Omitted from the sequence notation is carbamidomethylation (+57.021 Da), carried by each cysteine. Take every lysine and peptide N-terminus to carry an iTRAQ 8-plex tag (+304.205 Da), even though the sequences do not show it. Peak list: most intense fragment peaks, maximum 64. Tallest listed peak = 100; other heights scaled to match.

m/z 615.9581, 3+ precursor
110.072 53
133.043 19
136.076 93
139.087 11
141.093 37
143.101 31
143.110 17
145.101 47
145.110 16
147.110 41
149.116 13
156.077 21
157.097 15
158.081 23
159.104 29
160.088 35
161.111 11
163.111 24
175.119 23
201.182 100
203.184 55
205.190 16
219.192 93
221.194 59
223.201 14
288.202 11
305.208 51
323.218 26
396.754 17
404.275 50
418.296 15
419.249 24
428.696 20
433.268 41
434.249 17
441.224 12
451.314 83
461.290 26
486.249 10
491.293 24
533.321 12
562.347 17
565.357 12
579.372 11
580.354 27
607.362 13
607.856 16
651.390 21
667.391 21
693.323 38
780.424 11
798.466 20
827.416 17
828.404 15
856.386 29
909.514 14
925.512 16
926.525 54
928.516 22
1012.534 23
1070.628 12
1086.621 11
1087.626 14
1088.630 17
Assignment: NCNYYCSEK
Match probability: 99%
Runners-up: none
Precursor error: -6.6 ppm
Share of listed intensity explained: 24%
Bond coverage: 7 of 8
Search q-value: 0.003
Protein match: Peritrophin-44-like protein (C7M84_000705, A0A3R7PRT5)
Location: 95-103
Measured neutral mass: 1844.852 Da
Peptide ends: one end was not made by the enzyme
Order not fixed by the main ion series: C2-N3
Ion assignments: [(136.076, "imm. Y"), (451.314, "y(1)"), (305.208, "whole tag"), (693.323, "b(3)"), (856.386, "b(4)"), (580.354, "y(2)"), (419.249, "b(1)"), (667.391, "y(3)"), (133.043, "imm. C(cam)"), (562.347, "y(2)-H2O"), (827.416, "y(4)")]

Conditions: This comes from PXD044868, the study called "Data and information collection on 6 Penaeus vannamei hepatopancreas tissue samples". The biological material was derived from Penaeus vannamei. Peptides were produced with trypsin as the protease. What were the spectra measured on? Q Exactive HF.